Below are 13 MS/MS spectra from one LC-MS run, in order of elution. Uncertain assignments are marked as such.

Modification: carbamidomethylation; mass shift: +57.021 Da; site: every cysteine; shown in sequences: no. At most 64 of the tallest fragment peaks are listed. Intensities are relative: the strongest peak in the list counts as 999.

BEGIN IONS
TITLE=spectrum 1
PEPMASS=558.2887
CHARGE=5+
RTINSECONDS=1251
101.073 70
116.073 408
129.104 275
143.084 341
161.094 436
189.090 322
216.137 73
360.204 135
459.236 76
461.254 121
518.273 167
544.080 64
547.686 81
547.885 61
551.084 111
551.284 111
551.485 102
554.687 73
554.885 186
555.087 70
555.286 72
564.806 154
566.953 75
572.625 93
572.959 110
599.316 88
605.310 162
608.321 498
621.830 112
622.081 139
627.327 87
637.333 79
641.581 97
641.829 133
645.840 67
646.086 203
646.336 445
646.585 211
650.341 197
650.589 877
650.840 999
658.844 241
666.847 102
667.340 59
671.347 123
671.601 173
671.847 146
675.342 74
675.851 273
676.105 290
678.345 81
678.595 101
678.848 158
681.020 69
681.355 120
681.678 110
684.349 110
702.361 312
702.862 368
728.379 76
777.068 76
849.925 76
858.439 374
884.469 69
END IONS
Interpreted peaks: 101.073 imm(Q), 161.094 a2, 189.090 b2, 360.204 y3, 459.236 b4, 461.254 y4, 518.273 y5, 554.687 precursor-H2O^5, 554.885 precursor-NH3^5, 555.087 precursor-NH3^5 isotope, 555.286 precursor-NH3^5 2nd isotope, 564.806 y11++, 572.625 y17+++, 572.959 y17+++ isotope, 599.316 y12-H2O++, 605.310 y6, 608.321 y12++, 627.327 b6, 650.341 y13-NH3++, 658.844 y13++, 684.349 b13-NH3++, 702.361 y14++, 702.862 y14++ isotope, 728.379 b7, 777.068 y23+++, 849.925 y17-NH3++, 858.439 y17++
Sequence: STNRPATQ[Deamidated]SKPSQSTSARPAQSGTANR
Assignment confidence: tentative, 50%
Other possibilities: STNRPATQSKPSQSTSARPAQSGTANR as its M+1 isotope (tentative, 40%)
A deamidated peptide is hard to tell from a heavier isotope of the unmodified one.
Taxon: Carnobacterium divergens

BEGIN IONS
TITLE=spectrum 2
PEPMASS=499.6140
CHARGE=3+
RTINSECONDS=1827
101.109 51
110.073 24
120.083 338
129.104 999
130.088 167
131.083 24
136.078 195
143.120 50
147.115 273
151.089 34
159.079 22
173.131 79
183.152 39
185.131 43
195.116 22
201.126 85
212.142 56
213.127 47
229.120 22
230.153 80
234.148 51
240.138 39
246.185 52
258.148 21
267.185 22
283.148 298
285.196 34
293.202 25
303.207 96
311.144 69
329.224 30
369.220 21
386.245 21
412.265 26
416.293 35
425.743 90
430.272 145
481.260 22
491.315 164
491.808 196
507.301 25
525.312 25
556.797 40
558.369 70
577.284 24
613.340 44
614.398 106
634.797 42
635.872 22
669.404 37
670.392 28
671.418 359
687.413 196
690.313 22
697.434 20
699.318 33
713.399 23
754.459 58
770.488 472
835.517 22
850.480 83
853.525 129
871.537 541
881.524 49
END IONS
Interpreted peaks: 101.109 imm(K), 110.073 imm(H), 129.104 y1-H2O, 130.088 y1-NH3, 131.083 a2, 147.115 y1, 159.079 b2, 173.131 y3++, 230.153 y4++, 246.185 y2, 556.797 y10++, 613.340 y11++, 713.399 y13++
Sequence: ASLLSHEGKN[Deamidated]NVVK
Assignment confidence: tentative, 45%
Other possibilities: ASLLSHEGKNN[Deamidated]VVK (speculative, 35%); anything else (speculative, 20%)
Too few site-determining ions to place the modification firmly.

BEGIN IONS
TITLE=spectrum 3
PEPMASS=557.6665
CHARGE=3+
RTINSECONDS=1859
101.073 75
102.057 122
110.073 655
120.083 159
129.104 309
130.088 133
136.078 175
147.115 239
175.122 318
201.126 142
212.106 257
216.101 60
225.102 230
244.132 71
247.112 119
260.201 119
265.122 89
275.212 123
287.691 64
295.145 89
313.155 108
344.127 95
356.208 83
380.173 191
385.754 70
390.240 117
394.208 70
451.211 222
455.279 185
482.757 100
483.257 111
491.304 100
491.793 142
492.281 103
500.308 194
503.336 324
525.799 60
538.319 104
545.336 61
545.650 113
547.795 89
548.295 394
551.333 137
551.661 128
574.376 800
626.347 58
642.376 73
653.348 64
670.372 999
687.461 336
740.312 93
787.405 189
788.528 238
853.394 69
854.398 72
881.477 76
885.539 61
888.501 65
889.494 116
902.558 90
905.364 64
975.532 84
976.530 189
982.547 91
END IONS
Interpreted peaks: 101.073 imm(Q), 175.122 y1, 201.126 VT internal, 212.106 NP internal, 216.101 TN internal, 287.691 y5++, 295.145 TNP-H2O internal, 313.155 TNP internal, 356.208 b3, 385.754 y7-H2O++, 455.279 b4, 482.757 b9-H2O++, 483.257 b9-H2O++ isotope, 491.304 y9-H2O++, 491.793 y9-NH3++, 500.308 y9++, 503.336 y4, 538.319 b5-H2O, 574.376 y5, 642.376 a6, 653.348 b6-NH3, 670.372 b6, 687.461 y6, 881.477 b8, 902.558 y8
Sequence: RQAVTNPNTIASIKR as its M+2 isotope
Assignment confidence: firm, 99%
Other possibilities: n/a
Monoisotopic mass: 1667.9431 Da | Bonds covered: 9 of 14 | Taxon: Carnobacterium divergens | Order not shown by the fragments: R1-A3, T5-N6, S12-K14

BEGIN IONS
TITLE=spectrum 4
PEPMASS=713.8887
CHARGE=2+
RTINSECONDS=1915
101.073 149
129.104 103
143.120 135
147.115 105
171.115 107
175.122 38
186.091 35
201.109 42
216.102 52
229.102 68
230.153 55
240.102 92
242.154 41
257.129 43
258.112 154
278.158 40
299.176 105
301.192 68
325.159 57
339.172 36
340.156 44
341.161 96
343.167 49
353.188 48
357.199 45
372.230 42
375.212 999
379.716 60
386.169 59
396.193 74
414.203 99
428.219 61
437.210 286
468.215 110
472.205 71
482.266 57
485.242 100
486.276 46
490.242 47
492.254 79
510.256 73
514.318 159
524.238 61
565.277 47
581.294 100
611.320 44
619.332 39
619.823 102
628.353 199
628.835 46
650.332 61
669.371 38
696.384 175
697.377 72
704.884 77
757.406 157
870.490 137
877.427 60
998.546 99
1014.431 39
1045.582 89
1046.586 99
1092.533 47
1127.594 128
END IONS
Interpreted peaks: 101.073 imm(Q), 129.104 y1-H2O, 143.120 a2, 147.115 y1, 171.115 b2, 299.176 b3, 386.169 QEQ internal, 428.219 b4, 485.242 QLEN internal, 514.318 y4, 619.332 y10-H2O++, 619.823 y10-NH3++, 628.353 y5, 669.371 b6, 757.406 y6, 870.490 y7, 998.546 y8, 1127.594 y9
Sequence: GLQEQLENPNRK as its M+1 isotope
Assignment confidence: firm, 99%
Other possibilities: n/a
Monoisotopic mass: 1424.7372 Da | Bonds covered: 8 of 11 | Order not shown by the fragments: G1-L2, P9-R11

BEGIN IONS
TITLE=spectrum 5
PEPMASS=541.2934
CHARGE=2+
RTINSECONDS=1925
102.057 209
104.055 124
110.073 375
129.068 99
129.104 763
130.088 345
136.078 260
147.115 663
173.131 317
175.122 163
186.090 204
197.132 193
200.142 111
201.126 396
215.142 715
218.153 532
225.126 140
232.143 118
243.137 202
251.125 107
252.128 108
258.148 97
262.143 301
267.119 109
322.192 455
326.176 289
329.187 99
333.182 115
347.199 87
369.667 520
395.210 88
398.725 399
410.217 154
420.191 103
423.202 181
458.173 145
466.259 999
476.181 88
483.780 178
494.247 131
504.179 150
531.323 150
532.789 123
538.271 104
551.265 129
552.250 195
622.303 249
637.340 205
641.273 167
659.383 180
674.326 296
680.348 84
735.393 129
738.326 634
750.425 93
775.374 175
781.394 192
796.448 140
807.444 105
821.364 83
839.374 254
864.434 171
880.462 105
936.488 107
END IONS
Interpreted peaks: 102.057 imm(E), 110.073 imm(H), 129.104 y1-H2O, 130.088 y1-NH3, 147.115 y1, 200.142 y2-H2O, 201.126 y2-NH3, 218.153 y2, 258.148 a3, 329.187 y3-H2O, 347.199 y3, 395.210 a4, 398.725 y7++, 423.202 b4, 483.780 y9++, 531.323 y5, 551.265 b5, 622.303 b6, 659.383 y6, 735.393 b7, 796.448 y7, 864.434 b8
Sequence: DGLHQAIEAK
Assignment confidence: firm, 99%
Other possibilities: n/a
Monoisotopic mass: 1080.5564 Da | Precursor mass error: +14.7 ppm | Bonds covered: 8 of 9 | Order not shown by the fragments: G2-L3

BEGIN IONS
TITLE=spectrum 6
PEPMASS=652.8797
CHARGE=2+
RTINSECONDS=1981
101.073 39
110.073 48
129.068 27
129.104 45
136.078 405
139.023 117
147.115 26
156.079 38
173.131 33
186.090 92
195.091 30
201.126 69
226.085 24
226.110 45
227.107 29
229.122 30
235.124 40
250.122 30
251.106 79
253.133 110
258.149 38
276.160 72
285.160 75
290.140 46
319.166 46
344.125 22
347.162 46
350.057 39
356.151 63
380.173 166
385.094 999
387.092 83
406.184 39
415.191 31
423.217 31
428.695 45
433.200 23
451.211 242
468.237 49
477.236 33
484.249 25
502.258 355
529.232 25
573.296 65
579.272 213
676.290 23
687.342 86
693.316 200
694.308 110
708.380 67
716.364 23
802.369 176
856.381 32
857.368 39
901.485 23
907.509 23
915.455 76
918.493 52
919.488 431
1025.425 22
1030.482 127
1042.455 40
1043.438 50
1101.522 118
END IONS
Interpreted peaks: 101.073 imm(Q), 110.073 imm(H), 156.079 y1, 186.090 b2, 235.124 y2-H2O, 253.133 y2, 285.160 b3, 708.380 y7, 907.509 y9
Sequence: GQVIAKPGSITPH
Assignment confidence: speculative, 15%
Other possibilities: GQVLAKPGSITPH (speculative, 15%); anything else (fair, 70%)
Mass alone cannot separate the I and L versions.

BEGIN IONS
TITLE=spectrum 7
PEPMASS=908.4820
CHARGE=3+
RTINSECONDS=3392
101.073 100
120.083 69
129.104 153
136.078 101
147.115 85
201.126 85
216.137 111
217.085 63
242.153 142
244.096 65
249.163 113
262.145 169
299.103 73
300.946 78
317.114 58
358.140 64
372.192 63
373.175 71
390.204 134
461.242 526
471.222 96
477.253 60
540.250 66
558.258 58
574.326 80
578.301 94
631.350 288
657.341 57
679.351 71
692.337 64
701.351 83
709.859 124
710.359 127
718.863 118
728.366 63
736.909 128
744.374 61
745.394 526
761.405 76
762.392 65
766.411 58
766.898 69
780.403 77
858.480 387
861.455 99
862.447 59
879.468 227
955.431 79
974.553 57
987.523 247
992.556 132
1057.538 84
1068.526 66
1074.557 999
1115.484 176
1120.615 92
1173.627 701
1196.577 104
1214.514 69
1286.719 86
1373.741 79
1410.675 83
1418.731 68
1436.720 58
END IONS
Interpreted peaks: 101.073 imm(Q), 120.083 imm(F), 129.104 y1-H2O, 147.115 y1, 201.126 TV internal, 216.137 b2, 217.085 SE internal, 242.153 LQ internal, 244.096 QD internal, 262.145 y2, 299.103 NDS-H2O internal, 317.114 NDS internal, 358.140 QND internal, 372.192 y3-H2O, 373.175 y3-NH3, 390.204 y3, 461.242 y4, 477.253 b4, 574.326 y5, 578.301 b5, 631.350 y6, 679.351 b6, 709.859 b13-H2O++, 710.359 b13-H2O++ isotope, 718.863 b13++, 728.366 y7-NH3, 745.394 y7, 762.392 b7-H2O, 766.898 b14-NH3++, 780.403 b7, 858.480 y8, 861.455 b8-H2O, 862.447 b8-NH3, 879.468 b8, 987.523 y9, 992.556 b9, 1057.538 y10-NH3, 1074.557 y10, 1120.615 b10, 1173.627 y11, 1286.719 y12, 1373.741 y13, 1436.720 b13
Sequence: SKNFTTTVLQNDSIVSEINGIAQDK as its M+1 isotope
Assignment confidence: firm, 99%
Other possibilities: n/a
Monoisotopic mass: 2721.3821 Da | Bonds covered: 21 of 24 | Taxon: Carnobacterium divergens | Order not shown by the fragments: S1-K2, N3-F4, N11-D12

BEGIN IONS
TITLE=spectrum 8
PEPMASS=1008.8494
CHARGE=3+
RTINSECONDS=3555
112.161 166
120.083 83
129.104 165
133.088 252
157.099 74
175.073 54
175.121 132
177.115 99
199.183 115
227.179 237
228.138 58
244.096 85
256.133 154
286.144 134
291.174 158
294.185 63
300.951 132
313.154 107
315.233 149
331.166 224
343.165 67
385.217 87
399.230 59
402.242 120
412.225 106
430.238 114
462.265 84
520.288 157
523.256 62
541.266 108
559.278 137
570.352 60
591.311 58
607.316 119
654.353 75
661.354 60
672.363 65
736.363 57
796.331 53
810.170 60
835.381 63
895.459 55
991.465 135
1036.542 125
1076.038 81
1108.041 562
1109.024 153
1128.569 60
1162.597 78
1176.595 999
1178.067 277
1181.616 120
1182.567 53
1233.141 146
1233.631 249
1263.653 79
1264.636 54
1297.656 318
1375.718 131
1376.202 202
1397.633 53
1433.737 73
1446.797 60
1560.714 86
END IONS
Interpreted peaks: 120.083 imm(F), 129.104 y1-H2O, 175.073 b2, 256.133 b3-H2O, 286.144 GVE internal, 294.185 y2, 313.154 b4-H2O, 331.166 b4, 399.230 GVEI internal, 402.242 a5, 412.225 b5-H2O, 430.238 b5, 520.288 y4, 541.266 b6-H2O, 559.278 b6, 607.316 y5, 654.353 b7-H2O, 672.363 b7, 736.363 y6, 1176.595 y20++, 1182.567 y10, 1233.141 y21++, 1297.656 y22++, 1375.718 y24++
Sequence: SSVGVEIPNQFSRPVMLSEVMESPEFK as its M+1 isotope
Assignment confidence: good, 90%
Other possibilities: n/a
Monoisotopic mass: 3022.4780 Da | Bonds covered: 11 of 26 | Order not shown by the fragments: P8-L17, S18-M21, P24-E25, F26-K27

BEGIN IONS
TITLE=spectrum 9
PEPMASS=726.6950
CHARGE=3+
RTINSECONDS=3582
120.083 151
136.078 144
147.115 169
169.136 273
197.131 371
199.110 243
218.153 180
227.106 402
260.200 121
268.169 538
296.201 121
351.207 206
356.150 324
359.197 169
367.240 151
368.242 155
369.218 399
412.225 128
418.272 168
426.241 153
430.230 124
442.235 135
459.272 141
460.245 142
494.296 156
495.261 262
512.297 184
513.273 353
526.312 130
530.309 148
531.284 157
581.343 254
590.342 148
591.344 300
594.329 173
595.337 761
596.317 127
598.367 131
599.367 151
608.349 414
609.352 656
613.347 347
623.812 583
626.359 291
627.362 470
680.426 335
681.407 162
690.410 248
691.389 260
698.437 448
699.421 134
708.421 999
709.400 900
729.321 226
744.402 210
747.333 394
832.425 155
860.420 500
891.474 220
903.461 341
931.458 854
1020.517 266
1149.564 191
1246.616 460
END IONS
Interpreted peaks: 120.083 imm(F), 136.078 imm(Y), 147.115 y1, 218.153 y2, 356.150 PEE internal, 418.272 y4, 581.343 y5, 623.812 y10++, 729.321 b6-H2O, 744.402 y6, 747.333 b6, 832.425 a7, 860.420 b7, 891.474 y7, 903.461 a8, 931.458 b8, 1020.517 y8, 1149.564 y9, 1246.616 y10
Sequence: DRMWGTLAPEEFYYSIAK as its M+1 isotope
Assignment confidence: firm, 99%
Other possibilities: n/a
Monoisotopic mass: 2176.0299 Da | Bonds covered: 11 of 17 | Taxon: Carnobacterium divergens | Order not shown by the fragments: D1-T6, S15-I16

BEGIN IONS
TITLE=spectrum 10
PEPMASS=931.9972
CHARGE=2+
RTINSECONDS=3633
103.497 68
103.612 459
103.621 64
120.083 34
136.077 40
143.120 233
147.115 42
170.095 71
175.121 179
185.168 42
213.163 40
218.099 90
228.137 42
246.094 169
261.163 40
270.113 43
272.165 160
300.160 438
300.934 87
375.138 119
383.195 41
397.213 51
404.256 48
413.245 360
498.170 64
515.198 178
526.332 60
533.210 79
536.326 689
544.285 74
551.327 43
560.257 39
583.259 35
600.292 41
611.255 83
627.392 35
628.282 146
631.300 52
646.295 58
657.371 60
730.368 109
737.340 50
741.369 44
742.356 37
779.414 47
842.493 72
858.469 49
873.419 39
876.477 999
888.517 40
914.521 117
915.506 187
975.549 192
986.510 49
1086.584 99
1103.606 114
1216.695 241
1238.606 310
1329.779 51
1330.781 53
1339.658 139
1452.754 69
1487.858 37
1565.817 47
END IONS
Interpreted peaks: 120.083 imm(F), 147.115 y1, 218.099 a2, 246.094 b2, 272.165 GTI internal, 375.138 b3, 404.256 y4, 515.198 b5-H2O, 533.210 b5, 551.327 y5, 628.282 b6-H2O, 631.300 PPMFSA internal, 646.295 b6, 741.369 b7-H2O, 742.356 b7-NH3, 858.469 y8-H2O, 876.477 y8, 975.549 y9, 986.510 b9, 1086.584 y10-NH3, 1103.606 y10, 1216.695 y11, 1329.779 y12, 1330.781 y12 isotope, 1487.858 y14
Sequence: NMEGTIIQVPPMFSAVK as its M+1 isotope
Assignment confidence: firm, 99%
Other possibilities: n/a
Monoisotopic mass: 1860.9478 Da | Bonds covered: 10 of 16 | Taxon: Carnobacterium divergens | Order not shown by the fragments: N1-M2, G4-T5, P10-M12, S14-V16

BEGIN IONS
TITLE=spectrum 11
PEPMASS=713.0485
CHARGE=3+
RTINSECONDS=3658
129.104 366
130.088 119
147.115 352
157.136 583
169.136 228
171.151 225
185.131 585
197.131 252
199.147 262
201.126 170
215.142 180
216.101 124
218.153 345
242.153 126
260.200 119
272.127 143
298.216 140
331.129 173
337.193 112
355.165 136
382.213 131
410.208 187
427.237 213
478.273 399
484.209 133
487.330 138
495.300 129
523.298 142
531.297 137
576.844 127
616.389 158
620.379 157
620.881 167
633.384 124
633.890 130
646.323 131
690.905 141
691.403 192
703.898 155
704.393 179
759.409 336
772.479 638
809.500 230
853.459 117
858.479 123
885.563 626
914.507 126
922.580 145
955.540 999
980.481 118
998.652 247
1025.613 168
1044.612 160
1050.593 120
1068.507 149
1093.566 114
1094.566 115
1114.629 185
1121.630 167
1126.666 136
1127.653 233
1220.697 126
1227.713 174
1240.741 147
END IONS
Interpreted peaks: 129.104 y1-H2O, 130.088 y1-NH3, 147.115 y1, 853.459 y14++, 1050.593 y8, 1068.507 b10-H2O, 1121.630 y9, 1220.697 y10
Sequence: EGIMEQEVVAEIEYQLKK as its M+1 isotope
Assignment confidence: good, 85%
Other possibilities: anything else (speculative, 15%)
Monoisotopic mass: 2135.0820 Da | Bonds covered: 5 of 17 | Order not shown by the fragments: E1-M4, E5-V8, E11-K17

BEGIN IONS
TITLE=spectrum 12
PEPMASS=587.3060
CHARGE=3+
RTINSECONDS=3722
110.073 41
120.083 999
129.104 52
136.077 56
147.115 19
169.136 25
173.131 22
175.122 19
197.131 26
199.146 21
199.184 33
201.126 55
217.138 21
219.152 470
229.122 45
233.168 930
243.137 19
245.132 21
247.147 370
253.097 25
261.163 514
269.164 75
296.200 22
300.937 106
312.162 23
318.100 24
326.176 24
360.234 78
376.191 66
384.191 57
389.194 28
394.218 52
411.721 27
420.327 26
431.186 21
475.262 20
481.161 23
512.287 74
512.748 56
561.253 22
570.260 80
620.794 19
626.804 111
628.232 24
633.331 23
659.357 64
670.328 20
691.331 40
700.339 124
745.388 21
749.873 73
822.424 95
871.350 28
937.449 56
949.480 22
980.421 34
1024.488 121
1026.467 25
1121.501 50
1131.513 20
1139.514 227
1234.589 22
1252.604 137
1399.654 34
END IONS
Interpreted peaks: 110.073 imm(H), 120.083 imm(F), 136.077 imm(Y), 201.126 LD-CO internal, 219.152 FV-CO internal, 229.122 LD internal, 233.168 a2, 247.147 FV internal, 253.097 DH internal, 261.163 b2, 269.164 y2, 360.234 b3, 376.191 FLD internal, 384.191 y3, 394.218 FVF internal, 411.721 y6++, 431.186 LDSD internal, 475.262 VFLD internal, 481.161 DSDY internal, 512.287 y4, 512.748 y8++, 561.253 y9-H2O++, 570.260 y9++, 626.804 y10++, 659.357 y5, 691.331 y11-H2O++, 700.339 y11++, 749.873 y12++, 822.424 y6, 937.449 y7, 1024.488 y8, 1121.501 y9-H2O, 1139.514 y9, 1234.589 y10-H2O, 1252.604 y10, 1399.654 y11
Sequence: IFVFLDSDYFKDHL as its M+1 isotope
Assignment confidence: firm, 99%
Other possibilities: n/a
Monoisotopic mass: 1757.8665 Da | Bonds covered: 11 of 13 | Order not shown by the fragments: I1-F2, H13-L14

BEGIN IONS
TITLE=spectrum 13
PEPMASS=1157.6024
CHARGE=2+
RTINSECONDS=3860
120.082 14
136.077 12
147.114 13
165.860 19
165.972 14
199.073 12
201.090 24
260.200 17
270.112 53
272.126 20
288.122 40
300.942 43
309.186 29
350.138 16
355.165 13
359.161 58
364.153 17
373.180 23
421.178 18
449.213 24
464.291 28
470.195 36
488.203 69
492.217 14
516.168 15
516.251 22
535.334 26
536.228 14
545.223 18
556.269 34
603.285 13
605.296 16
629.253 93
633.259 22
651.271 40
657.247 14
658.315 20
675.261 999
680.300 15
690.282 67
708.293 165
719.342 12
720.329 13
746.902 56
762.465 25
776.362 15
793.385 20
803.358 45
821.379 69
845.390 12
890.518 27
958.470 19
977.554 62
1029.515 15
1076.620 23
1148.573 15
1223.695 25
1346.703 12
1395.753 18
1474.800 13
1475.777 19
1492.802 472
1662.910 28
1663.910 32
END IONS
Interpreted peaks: 120.082 imm(F), 136.077 imm(Y), 147.114 y1, 199.073 b2-H2O, 201.090 AE internal, 260.200 y2, 270.112 b3-H2O, 272.126 AAE internal, 288.122 b3, 350.138 EYG internal, 359.161 b4, 364.153 AEY internal, 421.178 AEYG internal, 464.291 y4, 470.195 b5-H2O, 488.203 b5, 516.251 PGDFV internal, 535.334 y5, 603.285 PGDFVS internal, 633.259 b6-H2O, 651.271 b6, 680.300 a7, 690.282 b7-H2O, 708.293 b7, 746.902 y15++, 762.465 y7, 793.385 a8, 803.358 b8-H2O, 821.379 b8, 890.518 y9, 977.554 y10, 1076.620 y11, 1148.573 precursor-NH3++, 1223.695 y12, 1395.753 y14, 1474.800 y15-H2O, 1475.777 y15-NH3, 1492.802 y15, 1662.910 y17, 1663.910 y17 isotope
Sequence: DTAAEYGIPGDFVSGANIAGFLK as its M+1 isotope
Assignment confidence: good, 90%
Other possibilities: n/a
Monoisotopic mass: 2312.1325 Da | Bonds covered: 16 of 22 | Taxon: Carnobacterium divergens | Order not shown by the fragments: D1-A3, G10-D11, G15-A16, N17-I18, G20-F21

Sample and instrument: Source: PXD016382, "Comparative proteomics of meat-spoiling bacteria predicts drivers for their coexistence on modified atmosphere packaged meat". Experimental condition: material: bacterial cells; medium: meat simulation medium; time: exponential growth phase. Protease for the digest: trypsin. The instrument in this experiment was Q Exactive HF-X; ions were fragmented by HCD.